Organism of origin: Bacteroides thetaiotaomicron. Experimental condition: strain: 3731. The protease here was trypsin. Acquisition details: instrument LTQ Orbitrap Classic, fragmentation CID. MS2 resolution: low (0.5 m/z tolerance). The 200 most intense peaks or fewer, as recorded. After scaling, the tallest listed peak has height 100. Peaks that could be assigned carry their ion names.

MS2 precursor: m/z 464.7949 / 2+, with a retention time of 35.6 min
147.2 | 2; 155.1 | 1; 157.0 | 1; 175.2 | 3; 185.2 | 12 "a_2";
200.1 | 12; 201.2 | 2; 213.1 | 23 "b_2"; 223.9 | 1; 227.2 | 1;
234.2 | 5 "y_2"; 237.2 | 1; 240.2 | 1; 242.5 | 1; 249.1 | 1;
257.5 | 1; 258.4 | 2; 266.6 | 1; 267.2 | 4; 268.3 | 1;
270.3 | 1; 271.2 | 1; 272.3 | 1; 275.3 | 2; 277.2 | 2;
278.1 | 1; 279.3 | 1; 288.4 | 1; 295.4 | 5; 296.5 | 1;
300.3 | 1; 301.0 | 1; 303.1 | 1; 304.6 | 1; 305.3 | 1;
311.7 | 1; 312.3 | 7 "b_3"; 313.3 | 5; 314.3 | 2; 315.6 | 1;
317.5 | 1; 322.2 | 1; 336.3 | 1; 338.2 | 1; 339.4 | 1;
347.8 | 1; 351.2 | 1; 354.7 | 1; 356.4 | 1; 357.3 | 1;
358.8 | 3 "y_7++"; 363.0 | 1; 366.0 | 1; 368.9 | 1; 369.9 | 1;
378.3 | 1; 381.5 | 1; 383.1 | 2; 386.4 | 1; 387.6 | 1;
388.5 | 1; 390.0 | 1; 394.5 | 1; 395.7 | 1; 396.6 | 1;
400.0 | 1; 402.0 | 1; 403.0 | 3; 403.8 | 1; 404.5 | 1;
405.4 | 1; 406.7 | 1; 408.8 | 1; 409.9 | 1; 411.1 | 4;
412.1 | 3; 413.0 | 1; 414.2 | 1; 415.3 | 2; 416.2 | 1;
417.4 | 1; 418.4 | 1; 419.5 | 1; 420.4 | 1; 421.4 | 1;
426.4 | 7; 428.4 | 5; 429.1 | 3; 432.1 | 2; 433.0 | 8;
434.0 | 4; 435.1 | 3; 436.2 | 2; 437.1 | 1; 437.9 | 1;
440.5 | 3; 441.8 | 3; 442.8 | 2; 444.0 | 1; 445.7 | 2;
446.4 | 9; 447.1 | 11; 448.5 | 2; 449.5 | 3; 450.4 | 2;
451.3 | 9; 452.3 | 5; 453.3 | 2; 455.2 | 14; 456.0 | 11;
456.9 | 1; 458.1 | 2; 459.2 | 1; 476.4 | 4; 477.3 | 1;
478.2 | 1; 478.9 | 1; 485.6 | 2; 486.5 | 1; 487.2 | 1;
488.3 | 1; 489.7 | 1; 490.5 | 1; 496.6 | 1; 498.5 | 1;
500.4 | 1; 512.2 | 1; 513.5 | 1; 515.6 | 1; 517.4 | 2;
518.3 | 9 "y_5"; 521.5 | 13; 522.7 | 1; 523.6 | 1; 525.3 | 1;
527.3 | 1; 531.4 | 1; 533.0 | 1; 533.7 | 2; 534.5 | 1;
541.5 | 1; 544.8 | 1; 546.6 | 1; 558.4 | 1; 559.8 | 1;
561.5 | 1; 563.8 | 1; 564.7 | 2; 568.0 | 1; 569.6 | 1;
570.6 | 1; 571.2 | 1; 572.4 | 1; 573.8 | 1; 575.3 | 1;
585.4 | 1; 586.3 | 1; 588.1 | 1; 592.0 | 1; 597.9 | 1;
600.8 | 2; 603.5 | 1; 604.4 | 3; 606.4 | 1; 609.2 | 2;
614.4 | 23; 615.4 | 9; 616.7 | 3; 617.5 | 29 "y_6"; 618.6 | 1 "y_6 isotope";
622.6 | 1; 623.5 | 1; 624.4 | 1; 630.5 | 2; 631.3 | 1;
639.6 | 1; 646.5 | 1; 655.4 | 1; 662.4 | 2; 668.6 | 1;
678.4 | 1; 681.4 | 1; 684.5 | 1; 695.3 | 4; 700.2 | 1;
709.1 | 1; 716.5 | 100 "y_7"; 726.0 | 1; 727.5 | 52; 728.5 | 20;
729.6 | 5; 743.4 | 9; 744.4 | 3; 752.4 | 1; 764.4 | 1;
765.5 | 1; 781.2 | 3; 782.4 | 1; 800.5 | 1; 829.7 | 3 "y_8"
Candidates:
* VLVVNVASK, probability 0.99
PTMs: none; Elemental formula: C42H77N11O12; Share of listed intensity explained: 30%; Residues the ladder does not order: N5-A7, S8-K9